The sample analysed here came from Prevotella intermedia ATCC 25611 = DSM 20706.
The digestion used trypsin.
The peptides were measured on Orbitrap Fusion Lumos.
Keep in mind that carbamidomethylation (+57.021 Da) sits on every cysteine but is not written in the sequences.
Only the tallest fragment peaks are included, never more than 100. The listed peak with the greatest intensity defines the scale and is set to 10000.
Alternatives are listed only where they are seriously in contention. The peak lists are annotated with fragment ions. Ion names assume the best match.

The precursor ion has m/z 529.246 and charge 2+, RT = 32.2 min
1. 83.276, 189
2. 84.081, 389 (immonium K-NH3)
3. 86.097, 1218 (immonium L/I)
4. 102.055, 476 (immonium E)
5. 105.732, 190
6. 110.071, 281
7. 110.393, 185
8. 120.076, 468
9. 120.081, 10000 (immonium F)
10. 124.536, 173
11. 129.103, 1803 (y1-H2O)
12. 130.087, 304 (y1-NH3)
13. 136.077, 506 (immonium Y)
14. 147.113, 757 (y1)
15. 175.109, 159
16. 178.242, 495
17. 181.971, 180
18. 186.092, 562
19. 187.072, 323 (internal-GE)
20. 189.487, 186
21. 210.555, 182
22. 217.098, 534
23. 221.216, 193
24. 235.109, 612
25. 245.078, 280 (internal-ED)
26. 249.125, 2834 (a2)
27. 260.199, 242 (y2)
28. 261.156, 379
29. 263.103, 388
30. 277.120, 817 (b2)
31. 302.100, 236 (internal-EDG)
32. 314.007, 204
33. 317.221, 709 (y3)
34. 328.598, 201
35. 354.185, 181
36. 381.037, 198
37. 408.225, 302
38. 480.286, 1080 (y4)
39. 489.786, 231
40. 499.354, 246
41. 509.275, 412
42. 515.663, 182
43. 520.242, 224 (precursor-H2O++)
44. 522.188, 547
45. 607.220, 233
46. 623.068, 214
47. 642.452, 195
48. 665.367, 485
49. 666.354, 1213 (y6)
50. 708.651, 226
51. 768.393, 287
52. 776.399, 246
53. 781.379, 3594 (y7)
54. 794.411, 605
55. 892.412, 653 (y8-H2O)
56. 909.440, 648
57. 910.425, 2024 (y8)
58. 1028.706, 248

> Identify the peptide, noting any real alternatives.
1) FEDGEYGIK 99%
Probable co-eluting peptide: FDEGVTFGGK, charge 2, m/z 528.75; its peaks: 261.156 -> y3 | 263.103 -> b2 | 408.225 -> y4 | 509.275 -> y5 | 665.367 -> y7 | 794.411 -> y8 | 909.440 -> y9